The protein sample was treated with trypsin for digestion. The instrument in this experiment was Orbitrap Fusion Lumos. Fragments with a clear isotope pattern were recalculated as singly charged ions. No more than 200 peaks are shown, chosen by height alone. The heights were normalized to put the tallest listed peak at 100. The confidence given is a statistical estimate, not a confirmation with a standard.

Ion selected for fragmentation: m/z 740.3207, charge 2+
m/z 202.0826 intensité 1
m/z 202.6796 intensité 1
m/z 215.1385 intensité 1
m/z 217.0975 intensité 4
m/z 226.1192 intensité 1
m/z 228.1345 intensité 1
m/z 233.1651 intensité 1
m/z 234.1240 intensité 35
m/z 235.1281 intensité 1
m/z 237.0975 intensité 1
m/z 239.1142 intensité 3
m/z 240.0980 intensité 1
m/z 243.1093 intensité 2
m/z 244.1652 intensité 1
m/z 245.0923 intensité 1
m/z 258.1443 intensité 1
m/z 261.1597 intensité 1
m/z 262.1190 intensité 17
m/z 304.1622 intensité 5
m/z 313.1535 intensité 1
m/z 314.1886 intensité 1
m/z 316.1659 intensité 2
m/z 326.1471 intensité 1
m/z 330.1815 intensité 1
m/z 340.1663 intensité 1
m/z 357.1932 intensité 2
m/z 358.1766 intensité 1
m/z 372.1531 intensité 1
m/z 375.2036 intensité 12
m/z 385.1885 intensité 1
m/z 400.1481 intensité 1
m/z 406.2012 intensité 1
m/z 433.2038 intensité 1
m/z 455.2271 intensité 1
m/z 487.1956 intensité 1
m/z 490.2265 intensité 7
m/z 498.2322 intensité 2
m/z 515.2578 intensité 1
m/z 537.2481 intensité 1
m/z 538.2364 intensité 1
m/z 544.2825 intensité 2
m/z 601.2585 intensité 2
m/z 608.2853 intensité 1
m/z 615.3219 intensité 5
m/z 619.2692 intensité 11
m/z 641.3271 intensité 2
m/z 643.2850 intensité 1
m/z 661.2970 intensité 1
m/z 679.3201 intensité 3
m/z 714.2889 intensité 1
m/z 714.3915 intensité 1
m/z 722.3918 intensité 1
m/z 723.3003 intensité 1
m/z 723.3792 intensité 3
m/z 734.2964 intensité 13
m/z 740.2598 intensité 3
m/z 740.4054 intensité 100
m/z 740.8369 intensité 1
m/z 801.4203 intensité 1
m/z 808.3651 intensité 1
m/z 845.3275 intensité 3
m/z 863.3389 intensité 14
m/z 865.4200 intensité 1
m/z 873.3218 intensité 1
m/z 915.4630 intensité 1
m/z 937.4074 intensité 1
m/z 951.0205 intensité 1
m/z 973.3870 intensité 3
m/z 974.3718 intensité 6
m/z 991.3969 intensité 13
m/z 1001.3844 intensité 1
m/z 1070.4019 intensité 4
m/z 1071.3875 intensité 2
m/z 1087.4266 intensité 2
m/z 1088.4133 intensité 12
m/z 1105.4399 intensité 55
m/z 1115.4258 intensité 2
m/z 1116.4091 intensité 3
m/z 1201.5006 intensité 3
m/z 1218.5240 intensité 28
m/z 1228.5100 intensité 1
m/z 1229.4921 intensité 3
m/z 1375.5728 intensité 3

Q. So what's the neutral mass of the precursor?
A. In daltons, 1478.627, from (m/z − 1.00728) × 2.

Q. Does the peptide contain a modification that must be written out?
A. None to report.

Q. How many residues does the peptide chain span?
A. Number of residues: 12.

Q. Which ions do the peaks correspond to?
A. 304.1622 [y2], 433.2038 [y3], 490.2265 [y4], 619.2692 [y5], 734.2964 [y6], 863.3389 [y7], 991.3969 [y8], 1105.4399 [y9], 1218.5240 [y10], 262.1190 [b2], 375.2036 [b3], 601.2585 [y5-H2O], 845.3275 [y7-H2O], 974.3718 [y8-NH3], 487.1956 [y8-H2O(2+)], 1087.4266 [y9-H2O], 1088.4133 [y9-NH3], 1201.5006 [y10-NH3], 245.0923 [b2-NH3], 357.1932 [b3-H2O], 358.1766 [b3-NH3], 973.3870 [b8-NH3], 234.1240 [a2], 228.1345 [int IN], 233.1651 [int FI-CO], 243.1093 [int NQ], 261.1597 [int FI], 372.1531 [int NQE], 235.1281 [a2 13C]

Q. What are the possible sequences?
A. {"NFINQEDEGEER": "99%"}

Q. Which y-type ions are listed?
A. y2, y3, y4, y5, y6, y7, y8, y9 and y10.

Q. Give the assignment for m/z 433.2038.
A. Ion y3 is the peak at m/z 433.2038: the last 3 residues (EER), charge 1+.